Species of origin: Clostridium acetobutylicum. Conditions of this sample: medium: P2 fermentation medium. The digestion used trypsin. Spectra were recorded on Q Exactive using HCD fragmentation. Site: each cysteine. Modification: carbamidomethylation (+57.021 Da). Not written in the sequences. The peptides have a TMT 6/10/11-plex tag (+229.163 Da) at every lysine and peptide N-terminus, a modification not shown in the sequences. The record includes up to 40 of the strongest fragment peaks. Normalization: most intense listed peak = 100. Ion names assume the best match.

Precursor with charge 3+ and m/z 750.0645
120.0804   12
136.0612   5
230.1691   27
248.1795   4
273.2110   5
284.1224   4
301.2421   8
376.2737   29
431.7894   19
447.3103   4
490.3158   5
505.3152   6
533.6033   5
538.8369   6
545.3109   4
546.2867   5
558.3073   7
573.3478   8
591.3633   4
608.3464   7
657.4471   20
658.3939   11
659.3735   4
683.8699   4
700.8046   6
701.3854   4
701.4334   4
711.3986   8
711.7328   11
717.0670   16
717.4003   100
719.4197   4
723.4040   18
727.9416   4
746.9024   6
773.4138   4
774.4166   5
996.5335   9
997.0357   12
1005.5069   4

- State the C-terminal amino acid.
  Lysine, written K.

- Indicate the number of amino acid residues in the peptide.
  13 amino acid residues.

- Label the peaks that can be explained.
  - intact tag, 230.1691
- y(1), 376.2737
- y(3)(2+), 431.7894
- y(2), 505.3152
- y(5)(2+), 538.8369
- y(6)-98(2+), 573.3478
- b(4), 658.3939
- parent-98(3+), 717.4003
- y(9)-98(2+), 746.9024
- b(7), 1005.5069

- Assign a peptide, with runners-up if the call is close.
  SILDTMDS[+79.9663]VDKEK (98%)

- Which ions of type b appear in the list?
  b4 and b7.

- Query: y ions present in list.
  y1, y2, y3 and y5.

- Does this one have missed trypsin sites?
  1; cleavage was missed after K11.

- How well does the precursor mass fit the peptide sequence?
  We calculate m/z 750.0632, so the error is +1.7 ppm.